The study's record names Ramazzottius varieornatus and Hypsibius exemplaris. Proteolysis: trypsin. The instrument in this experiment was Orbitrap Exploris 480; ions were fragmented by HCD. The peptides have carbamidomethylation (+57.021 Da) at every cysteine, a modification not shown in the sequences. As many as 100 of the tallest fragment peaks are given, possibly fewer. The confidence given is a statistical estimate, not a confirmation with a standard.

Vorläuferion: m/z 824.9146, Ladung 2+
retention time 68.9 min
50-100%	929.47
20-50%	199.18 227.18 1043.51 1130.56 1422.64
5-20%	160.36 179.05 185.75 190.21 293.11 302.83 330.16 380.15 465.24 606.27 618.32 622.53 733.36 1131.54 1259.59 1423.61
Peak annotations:
199.18: a2
227.18: b2
293.11: internal YE
380.15: internal YES
465.24: y9^2
618.32: y6
733.36: y7
929.47: y9
1043.51: y10
1130.56: y11
1259.59: y12
1422.64: y13
Candidates:
* LLYESNPVDSEAGVR	high, 99%
Theoretical neutral mass: 1647.8104 Da; Error: +2.6 ppm; Intensity explained: 81%; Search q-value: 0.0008; Protein's organism: Ramazzottius varieornatus; Measured neutral mass: 1647.815 Da